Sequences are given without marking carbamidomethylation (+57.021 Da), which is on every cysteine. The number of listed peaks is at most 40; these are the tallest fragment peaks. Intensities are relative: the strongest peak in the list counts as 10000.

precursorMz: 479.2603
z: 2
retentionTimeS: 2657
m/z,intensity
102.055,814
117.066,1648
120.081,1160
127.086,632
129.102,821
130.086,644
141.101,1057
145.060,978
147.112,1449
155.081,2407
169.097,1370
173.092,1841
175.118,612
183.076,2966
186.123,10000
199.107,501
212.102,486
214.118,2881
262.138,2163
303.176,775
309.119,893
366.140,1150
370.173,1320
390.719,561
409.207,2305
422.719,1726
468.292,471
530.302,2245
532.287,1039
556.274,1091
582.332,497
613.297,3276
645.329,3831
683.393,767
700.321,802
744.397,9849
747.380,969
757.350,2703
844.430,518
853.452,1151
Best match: NVVDNLAGR 99%
Modifications: none; Calculated monoisotopic mass: 956.5039 Da; Mass error: +2.2 ppm; Matched intensity: 42%; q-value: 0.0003; Measured neutral mass: 956.506 Da; Order not fixed by the main ion series: N1-V2, N5-L6, A7-G8
Identified fragments: [(175.118, "y1"), (303.176, "y3"), (530.302, "y5"), (645.329, "y6"), (744.397, "y7"), (214.118, "b2"), (186.123, "a2")]
Further peaks fit a co-eluting peptide: EAGSGFFDK, 2+, precursor 479.22. Ions: y1 147.112, y2 262.138, y3 409.207, y4 556.274, y5 613.297, y7 757.350

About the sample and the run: This sample is of Marchantia polymorpha origin. Experimental condition: run type: fraction series; material: thallus with rhizoids; pooled conditions: Tak-1, Tak-2, Mpfer-1, Mpmri-1; extract: strong cation exchange fractionation; fraction: SCX fraction 6. The digesting enzyme was trypsin. The mass spectrometer used was Q Exactive Plus, with HCD as the fragmentation method.